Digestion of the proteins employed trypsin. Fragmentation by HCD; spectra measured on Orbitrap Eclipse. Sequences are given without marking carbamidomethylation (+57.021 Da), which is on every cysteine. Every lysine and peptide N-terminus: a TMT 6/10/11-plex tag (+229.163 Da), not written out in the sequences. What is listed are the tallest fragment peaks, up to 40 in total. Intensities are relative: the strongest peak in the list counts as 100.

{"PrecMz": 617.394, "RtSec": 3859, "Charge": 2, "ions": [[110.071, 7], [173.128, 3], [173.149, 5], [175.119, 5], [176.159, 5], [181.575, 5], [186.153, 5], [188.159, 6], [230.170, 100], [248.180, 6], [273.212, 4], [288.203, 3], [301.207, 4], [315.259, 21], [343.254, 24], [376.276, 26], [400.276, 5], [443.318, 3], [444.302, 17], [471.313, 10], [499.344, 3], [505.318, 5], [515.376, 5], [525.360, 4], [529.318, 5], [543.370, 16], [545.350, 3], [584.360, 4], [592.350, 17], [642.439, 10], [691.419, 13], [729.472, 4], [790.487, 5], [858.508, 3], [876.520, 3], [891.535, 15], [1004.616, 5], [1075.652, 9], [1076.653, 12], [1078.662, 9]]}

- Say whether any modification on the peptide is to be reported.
  Negative.

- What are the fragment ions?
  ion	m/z
intact tag	230.170
a1	315.259
b1	343.254
y1	376.276
b2	444.302
y2	505.318
a3	515.376
b3-H2O	525.360
b3	543.370
y3	592.350
b4	642.439
y4	691.419
b5	729.472
y5	790.487
b6	858.508
y6	891.535

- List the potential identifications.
  #1 ITVVSEK - confident, 99%

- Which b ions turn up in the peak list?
  b1, b2, b3, b4, b5 and b6.

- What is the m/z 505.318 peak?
  The m/z 505.318 peak is y2, meaning the last 2 residues (EK), charge 1+.

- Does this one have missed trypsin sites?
  None.